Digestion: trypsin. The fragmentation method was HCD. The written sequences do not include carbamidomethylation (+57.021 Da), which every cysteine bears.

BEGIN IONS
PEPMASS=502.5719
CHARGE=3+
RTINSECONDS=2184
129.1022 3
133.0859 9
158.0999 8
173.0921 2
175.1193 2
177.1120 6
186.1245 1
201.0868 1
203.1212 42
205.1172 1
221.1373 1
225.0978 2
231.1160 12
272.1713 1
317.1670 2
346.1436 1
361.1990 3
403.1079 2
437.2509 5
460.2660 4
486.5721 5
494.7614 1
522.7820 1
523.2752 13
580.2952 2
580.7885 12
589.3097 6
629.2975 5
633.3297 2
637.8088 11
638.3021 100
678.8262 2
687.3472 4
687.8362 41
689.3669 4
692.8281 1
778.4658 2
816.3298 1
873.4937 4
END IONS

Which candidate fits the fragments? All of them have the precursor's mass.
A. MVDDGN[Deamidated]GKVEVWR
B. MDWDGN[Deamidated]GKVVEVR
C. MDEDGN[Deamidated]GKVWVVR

Best fit: A
Counting the matched b and y ions gives 13 for A, 2 for B and 2 for C.

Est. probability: 99%
Labelled peaks:
ion	m/z
y11 2+	638.3021
a2	203.1212
y12 2+	687.8362
y9 2+	523.2752
y10 2+	580.7885
b2	231.1160
y4	589.3097
y11-H2O 2+	629.2975
y7 2+	437.2509
y7	873.4937
y3	460.2660
y2	361.1990
y1	175.1193
y12-H2O 2+	678.8262
int. DDGN[Deamidated]	403.1079
b3	346.1436
int. GK	186.1245
y8 2+	494.7614